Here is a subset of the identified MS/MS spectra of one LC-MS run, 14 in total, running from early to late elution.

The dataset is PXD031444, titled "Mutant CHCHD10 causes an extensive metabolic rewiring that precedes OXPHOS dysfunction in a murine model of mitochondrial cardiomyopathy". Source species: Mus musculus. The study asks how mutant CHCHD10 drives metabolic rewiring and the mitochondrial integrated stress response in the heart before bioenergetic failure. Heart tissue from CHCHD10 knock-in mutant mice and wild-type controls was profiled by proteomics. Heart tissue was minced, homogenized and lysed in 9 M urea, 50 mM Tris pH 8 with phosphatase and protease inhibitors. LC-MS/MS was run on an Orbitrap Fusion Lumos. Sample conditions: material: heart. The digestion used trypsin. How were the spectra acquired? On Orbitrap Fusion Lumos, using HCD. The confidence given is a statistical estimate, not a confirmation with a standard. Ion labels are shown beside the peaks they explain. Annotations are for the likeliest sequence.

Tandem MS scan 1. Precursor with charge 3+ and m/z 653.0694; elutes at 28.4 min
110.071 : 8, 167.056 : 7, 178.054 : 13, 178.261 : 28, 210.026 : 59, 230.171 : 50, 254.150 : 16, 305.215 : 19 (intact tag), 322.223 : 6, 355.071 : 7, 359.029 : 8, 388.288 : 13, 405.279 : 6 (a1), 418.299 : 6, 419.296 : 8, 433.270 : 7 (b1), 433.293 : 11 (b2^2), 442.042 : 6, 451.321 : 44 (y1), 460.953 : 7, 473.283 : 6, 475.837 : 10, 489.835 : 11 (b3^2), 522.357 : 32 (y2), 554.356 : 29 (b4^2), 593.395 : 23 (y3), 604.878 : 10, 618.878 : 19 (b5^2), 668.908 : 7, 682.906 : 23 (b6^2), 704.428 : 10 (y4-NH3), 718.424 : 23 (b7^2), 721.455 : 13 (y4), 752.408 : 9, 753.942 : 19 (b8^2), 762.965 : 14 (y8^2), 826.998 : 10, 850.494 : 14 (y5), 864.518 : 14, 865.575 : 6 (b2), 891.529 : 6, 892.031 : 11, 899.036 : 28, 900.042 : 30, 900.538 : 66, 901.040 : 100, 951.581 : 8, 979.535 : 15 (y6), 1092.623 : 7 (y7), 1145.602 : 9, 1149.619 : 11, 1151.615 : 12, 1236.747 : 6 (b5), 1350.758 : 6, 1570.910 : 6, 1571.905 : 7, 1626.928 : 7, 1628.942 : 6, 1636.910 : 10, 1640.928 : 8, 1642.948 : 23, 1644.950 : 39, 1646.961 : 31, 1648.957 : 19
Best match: [TMTpro]-QK[TMTpro]IEEQAAK[TMTpro]
Conf.: high, 99%
Formula: C68[13C]21H152N16[15N]6O25 | Precursor mass error: +1.9 ppm

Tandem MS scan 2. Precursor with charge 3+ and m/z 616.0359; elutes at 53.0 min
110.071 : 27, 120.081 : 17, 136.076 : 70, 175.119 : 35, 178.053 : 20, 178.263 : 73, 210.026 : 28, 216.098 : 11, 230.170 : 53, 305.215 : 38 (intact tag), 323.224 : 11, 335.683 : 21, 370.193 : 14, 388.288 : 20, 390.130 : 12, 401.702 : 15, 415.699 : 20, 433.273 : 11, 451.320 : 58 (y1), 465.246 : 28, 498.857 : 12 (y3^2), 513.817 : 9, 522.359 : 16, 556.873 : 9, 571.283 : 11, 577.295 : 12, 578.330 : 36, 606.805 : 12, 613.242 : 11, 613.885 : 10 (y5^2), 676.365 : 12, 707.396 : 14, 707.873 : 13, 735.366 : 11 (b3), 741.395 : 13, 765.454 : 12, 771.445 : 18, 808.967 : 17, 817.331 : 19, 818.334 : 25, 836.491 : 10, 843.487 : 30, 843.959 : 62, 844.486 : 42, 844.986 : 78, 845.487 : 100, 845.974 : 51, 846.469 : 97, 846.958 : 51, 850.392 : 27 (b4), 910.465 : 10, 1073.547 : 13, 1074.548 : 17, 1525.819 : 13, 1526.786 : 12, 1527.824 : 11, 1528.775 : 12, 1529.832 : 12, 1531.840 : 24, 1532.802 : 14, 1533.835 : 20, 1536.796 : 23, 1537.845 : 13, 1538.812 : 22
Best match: [TMTpro]-WEDDLK[TMTpro]K[TMTpro]
Conf.: fairly high, 90%
Formula: C66[13C]21H139N13[15N]6O23 | Precursor mass error: +2.2 ppm

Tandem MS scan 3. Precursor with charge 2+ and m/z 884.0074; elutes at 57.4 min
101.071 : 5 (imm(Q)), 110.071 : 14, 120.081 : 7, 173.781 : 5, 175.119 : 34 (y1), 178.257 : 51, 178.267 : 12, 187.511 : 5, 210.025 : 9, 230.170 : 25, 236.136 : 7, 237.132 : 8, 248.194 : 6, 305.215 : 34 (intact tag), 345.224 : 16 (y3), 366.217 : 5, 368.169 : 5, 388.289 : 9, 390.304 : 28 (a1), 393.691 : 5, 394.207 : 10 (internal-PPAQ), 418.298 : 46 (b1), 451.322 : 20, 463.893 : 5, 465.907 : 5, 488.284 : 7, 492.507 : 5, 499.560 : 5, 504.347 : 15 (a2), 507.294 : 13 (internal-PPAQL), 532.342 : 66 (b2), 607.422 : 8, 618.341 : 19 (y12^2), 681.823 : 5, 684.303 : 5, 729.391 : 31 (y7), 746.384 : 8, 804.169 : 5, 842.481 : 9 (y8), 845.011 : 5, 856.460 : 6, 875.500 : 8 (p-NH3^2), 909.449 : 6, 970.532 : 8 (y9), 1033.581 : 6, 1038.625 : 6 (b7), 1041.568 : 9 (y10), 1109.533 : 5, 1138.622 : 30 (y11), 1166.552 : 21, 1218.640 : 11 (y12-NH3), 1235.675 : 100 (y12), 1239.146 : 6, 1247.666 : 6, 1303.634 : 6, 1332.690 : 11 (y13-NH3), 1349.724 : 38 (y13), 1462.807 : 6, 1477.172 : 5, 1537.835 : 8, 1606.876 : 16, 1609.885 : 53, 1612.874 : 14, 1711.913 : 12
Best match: [TMTpro]-LNPPAQLPASEGLR
Conf.: high, 99%
Formula: C72[13C]7H132N20[15N]2O23 | Precursor mass error: -0.5 ppm

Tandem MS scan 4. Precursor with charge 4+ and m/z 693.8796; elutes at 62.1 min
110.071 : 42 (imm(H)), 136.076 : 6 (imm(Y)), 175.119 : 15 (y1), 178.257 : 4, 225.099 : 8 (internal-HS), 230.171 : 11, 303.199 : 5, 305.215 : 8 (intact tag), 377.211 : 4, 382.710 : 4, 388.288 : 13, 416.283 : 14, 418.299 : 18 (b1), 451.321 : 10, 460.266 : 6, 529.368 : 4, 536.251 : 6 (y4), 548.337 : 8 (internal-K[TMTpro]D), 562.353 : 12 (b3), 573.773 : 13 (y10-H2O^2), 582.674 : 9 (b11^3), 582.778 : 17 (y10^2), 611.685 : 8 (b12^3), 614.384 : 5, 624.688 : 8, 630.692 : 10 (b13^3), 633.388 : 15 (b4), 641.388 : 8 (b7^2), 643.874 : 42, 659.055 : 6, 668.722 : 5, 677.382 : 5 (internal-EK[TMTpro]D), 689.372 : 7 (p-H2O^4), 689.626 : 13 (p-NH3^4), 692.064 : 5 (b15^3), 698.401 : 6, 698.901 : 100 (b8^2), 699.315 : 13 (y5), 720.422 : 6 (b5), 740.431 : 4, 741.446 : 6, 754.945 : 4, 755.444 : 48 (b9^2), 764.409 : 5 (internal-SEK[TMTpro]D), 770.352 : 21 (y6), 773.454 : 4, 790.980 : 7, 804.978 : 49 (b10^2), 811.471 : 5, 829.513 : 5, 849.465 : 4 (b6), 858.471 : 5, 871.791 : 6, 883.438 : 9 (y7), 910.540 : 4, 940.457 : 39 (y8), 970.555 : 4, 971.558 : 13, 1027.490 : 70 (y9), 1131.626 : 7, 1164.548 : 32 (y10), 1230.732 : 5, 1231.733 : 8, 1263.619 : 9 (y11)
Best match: [TMTpro]-ISGASEK[TMTpro]DIVHSGLAYTMER
Conf.: high, 99%
Formula: C108[13C]14H200N28[15N]4O38S | Precursor mass error: +4.3 ppm

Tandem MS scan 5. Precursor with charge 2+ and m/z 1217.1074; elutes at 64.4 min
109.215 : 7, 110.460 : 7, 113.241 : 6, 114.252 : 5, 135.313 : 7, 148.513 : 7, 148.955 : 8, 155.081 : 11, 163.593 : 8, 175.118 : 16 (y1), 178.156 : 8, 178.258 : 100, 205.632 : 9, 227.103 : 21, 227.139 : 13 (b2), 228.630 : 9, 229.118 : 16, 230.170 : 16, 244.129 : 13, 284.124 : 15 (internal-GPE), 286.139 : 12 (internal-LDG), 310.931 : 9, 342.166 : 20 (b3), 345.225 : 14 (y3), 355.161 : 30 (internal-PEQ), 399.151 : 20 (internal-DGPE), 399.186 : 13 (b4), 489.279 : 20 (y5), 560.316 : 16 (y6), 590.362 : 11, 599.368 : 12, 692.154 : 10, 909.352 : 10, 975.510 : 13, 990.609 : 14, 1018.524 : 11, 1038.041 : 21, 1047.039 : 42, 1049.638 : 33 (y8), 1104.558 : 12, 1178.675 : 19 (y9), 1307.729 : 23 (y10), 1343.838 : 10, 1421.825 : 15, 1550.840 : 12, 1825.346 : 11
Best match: [Acetyl]-ALDGPEQMELEEGK[TMTpro]AGSGLR
Conf.: fairly high, 90%
Formula: C96[13C]7H170N26[15N]2O37S | Precursor mass error: -7.2 ppm

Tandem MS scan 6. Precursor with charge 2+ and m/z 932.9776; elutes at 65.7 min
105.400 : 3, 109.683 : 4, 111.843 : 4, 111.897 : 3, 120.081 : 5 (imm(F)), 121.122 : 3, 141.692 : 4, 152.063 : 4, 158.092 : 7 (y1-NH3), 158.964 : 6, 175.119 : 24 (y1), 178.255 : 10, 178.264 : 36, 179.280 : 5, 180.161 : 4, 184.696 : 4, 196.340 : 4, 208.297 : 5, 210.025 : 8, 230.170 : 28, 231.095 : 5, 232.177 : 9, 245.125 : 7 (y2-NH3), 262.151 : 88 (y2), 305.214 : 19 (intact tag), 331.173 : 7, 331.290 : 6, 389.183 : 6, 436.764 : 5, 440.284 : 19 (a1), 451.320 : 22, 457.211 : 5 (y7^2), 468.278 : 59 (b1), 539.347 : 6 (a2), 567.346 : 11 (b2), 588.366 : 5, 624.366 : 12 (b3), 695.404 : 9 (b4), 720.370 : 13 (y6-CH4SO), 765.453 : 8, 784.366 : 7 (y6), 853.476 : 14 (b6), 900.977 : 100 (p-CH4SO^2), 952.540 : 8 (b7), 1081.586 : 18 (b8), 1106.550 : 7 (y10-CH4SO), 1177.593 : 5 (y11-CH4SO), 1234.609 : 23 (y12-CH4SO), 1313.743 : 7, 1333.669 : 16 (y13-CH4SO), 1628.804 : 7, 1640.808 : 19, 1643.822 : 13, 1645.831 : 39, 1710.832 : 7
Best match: [TMTpro]-YVGAGTVEFIM[Oxidation]DSR
Conf.: high, 99%
Formula: C76[13C]7H130N18[15N]2O26S | Precursor mass error: +2.4 ppm

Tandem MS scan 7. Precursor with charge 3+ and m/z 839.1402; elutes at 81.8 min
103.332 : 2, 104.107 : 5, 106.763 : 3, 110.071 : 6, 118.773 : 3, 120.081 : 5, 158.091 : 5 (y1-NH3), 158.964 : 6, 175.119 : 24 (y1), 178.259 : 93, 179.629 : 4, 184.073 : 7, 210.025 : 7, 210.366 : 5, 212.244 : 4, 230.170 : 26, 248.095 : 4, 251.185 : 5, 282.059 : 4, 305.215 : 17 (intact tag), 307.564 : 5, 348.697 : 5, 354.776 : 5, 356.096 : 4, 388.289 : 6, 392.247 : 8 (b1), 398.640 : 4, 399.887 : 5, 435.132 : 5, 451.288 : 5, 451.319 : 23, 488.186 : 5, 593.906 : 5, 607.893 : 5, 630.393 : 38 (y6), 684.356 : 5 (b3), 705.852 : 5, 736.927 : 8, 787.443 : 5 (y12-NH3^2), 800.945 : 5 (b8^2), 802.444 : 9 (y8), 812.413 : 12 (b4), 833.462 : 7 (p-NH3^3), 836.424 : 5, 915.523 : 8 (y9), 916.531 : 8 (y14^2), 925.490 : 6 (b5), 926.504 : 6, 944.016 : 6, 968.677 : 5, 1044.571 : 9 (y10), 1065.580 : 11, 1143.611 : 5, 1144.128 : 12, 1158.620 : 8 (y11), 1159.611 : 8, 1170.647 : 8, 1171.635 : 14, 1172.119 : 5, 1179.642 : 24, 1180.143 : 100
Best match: [TMTpro]-SYEQLK[TMTpro]NELGDATAIVR
Conf.: high, 99%
Formula: C98[13C]14H185N25[15N]4O35 | Precursor mass error: +1.9 ppm

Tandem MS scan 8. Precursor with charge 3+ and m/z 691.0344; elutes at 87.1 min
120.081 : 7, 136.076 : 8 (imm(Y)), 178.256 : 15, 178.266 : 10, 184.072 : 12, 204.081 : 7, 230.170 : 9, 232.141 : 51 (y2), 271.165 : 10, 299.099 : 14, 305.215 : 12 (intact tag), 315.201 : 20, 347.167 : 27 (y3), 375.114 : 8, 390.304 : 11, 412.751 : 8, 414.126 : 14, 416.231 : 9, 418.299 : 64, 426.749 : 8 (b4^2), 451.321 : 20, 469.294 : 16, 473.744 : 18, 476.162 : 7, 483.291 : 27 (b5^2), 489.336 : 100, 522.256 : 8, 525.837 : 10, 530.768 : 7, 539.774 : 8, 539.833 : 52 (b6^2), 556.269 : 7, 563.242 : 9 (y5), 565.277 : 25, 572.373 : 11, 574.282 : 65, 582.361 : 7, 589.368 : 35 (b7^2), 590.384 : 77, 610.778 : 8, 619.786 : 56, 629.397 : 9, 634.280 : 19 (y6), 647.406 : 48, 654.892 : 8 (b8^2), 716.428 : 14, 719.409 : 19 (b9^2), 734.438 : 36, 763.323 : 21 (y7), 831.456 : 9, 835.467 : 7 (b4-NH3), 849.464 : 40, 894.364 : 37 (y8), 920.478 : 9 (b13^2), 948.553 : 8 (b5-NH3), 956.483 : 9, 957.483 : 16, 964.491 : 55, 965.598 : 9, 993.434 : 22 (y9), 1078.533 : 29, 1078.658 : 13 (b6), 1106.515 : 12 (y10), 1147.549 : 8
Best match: [TMTpro]-RDYLLLVMEATDDGR
Conf.: high, 99%
Formula: C83[13C]7H148N22[15N]2O29S | Precursor mass error: +3.5 ppm

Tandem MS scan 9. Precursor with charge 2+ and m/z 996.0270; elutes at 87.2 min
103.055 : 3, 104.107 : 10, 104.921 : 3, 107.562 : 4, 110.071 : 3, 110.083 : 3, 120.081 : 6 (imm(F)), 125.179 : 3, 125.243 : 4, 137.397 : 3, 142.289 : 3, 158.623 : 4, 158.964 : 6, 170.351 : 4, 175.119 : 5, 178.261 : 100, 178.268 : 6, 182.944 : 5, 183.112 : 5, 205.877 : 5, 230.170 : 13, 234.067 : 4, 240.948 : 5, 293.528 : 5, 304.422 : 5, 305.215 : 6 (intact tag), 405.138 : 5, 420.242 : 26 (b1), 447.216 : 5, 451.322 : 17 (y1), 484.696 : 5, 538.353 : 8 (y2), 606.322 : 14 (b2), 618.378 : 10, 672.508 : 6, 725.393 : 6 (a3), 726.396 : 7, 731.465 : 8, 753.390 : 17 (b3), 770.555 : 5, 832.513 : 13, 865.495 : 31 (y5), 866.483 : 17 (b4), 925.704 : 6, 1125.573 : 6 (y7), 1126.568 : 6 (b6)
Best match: [TMTpro]-DWFIEMPTESK[TMTpro]
Conf.: high, 99%
Formula: C79[13C]14H141N15[15N]4O26S | Precursor mass error: +1.4 ppm

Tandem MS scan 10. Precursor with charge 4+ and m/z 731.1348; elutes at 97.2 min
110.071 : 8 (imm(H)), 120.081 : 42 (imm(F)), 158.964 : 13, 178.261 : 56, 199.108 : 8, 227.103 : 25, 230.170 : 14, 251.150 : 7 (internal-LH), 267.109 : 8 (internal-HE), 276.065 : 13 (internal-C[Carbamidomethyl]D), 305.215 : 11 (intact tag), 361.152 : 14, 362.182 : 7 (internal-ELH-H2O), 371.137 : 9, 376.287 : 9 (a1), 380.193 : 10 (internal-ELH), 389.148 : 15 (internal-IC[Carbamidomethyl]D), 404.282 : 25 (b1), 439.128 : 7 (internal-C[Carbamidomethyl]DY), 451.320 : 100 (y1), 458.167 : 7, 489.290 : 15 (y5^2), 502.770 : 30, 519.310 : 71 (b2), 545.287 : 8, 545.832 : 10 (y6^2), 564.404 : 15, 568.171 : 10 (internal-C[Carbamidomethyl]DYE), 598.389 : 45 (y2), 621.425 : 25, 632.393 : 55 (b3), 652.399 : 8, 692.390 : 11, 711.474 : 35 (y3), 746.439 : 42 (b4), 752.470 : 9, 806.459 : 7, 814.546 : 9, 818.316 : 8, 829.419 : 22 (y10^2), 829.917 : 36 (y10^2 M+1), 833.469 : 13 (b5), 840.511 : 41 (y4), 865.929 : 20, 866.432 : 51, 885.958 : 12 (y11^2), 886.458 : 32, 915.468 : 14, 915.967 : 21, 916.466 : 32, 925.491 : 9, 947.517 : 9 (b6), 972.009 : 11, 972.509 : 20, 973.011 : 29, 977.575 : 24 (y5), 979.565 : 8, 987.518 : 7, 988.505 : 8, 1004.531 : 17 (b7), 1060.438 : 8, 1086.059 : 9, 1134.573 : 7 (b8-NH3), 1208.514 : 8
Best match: [TMTpro]-VDLNSNGFIC[Carbamidomethyl]DYELHELFK[TMTpro]
Conf.: high, 99%
Formula: C120[13C]14H203N27[15N]4O39S | Precursor mass error: +6.0 ppm
Further peaks fit a co-eluting peptide: [TMTpro]-FSIASDYRLEEDVLPEMGIK[TMTpro]/4 at m/z 730.90, with y2 564.404, y3 621.425, b3 652.399, y4 752.470, b6 925.491

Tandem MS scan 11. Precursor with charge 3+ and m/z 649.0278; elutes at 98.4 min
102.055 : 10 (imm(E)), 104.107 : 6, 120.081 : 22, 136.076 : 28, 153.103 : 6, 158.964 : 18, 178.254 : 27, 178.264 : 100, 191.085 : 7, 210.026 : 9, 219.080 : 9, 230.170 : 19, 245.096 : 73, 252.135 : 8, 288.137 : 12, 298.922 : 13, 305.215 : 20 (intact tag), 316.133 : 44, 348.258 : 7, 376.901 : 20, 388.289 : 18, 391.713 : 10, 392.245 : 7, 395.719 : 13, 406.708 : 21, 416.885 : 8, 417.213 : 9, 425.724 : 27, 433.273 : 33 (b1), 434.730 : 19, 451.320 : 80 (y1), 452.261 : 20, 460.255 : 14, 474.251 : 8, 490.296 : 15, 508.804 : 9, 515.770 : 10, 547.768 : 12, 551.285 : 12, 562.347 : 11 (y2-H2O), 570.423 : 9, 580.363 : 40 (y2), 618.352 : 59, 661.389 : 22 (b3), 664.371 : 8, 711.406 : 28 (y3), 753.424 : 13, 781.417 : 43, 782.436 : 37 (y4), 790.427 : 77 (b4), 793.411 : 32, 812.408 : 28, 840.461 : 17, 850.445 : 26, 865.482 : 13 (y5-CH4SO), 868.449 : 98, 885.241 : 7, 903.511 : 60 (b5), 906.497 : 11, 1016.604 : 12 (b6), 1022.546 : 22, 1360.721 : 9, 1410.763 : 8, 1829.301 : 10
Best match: [TMTpro]-QVEELLM[Oxidation]AMEK[TMTpro]
Conf.: high, 99%
Formula: C72[13C]14H147N15[15N]4O26S2 | Precursor mass error: +3.0 ppm

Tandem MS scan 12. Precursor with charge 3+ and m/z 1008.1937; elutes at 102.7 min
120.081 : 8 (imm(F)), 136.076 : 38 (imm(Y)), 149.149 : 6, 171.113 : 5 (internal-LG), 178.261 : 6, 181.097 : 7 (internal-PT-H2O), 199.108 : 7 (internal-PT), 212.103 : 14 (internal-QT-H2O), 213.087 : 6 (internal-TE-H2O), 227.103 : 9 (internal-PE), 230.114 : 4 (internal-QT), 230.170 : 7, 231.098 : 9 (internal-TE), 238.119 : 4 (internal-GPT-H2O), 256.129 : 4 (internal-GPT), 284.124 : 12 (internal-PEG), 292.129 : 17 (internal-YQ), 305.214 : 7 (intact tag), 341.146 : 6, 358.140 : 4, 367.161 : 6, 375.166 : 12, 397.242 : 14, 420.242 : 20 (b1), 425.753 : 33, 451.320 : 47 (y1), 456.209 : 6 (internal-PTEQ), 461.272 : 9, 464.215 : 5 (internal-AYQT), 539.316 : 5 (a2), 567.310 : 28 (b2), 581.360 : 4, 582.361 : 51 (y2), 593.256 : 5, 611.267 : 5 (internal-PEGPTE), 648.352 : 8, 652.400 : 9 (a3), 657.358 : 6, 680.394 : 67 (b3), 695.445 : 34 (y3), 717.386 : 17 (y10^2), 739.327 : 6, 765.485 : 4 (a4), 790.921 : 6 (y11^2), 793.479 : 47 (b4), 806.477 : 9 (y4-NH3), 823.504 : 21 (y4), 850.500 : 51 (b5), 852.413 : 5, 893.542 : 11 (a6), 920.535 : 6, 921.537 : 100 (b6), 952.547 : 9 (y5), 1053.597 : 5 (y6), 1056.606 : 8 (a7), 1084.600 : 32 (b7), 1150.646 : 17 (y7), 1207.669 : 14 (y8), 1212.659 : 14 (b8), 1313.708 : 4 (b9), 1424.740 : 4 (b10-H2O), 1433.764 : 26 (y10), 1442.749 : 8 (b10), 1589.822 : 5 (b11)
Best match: [TMTpro]-DFLLGAYQTEFPEGPTEQLMK[TMTpro]
Conf.: high, 99%
Formula: C126[13C]14H214N26[15N]4O41S | Precursor mass error: -2.0 ppm

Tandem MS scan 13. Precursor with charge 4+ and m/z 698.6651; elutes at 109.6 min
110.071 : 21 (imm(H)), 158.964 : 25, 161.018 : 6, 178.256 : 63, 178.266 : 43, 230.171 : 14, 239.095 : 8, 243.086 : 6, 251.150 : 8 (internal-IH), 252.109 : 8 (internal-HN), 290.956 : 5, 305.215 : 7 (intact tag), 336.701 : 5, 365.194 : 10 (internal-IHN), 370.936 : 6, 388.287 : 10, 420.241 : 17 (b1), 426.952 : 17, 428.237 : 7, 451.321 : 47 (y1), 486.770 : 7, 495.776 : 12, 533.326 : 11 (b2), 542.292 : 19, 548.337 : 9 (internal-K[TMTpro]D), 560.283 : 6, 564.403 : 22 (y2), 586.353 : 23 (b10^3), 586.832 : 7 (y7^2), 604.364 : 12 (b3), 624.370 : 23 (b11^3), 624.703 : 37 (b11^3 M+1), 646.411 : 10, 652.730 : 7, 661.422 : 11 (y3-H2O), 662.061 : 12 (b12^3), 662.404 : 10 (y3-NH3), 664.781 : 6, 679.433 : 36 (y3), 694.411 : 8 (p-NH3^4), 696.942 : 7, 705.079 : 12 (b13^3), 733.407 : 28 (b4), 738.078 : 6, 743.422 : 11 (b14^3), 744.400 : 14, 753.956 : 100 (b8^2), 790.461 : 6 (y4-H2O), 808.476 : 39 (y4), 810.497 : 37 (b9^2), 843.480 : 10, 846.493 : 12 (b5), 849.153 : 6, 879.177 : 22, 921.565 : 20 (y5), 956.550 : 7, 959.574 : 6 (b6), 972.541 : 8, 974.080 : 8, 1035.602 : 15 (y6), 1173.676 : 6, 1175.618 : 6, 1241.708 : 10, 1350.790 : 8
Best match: [TMTpro]-DIAEIIK[TMTpro]DIHNLEDIK[TMTpro]
Conf.: high, 99%
Formula: C107[13C]21H214N24[15N]6O37 | Precursor mass error: +0.0 ppm

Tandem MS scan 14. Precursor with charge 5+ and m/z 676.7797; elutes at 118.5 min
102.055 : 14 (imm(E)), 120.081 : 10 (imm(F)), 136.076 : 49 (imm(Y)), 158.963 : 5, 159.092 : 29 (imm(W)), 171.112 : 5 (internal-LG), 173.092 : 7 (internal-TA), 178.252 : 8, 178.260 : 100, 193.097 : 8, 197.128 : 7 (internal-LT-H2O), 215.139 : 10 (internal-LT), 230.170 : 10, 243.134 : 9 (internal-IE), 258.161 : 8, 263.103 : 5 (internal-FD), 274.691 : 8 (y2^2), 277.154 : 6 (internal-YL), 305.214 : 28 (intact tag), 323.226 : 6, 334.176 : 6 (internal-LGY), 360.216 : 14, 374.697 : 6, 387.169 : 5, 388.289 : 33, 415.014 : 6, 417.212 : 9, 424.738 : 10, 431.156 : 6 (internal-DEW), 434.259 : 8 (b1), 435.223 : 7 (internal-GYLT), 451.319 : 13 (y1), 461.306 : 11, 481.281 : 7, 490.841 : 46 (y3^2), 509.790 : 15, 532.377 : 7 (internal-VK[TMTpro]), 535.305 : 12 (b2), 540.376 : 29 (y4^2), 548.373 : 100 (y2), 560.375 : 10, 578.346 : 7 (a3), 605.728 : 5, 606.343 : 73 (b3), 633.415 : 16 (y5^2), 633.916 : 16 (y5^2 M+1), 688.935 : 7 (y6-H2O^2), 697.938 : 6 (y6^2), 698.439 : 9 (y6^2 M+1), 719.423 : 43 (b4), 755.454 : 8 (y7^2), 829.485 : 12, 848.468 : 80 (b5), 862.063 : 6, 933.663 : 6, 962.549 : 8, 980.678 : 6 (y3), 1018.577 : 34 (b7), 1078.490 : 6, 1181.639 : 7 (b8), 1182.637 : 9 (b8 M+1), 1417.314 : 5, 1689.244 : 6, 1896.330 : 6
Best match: [TMTpro]-ETAIELGYLTAEQFDEWVK[TMTpro]PK[TMTpro]
Conf.: high, 99%
Formula: C138[13C]21H246N28[15N]6O45 | Precursor mass error: +2.6 ppm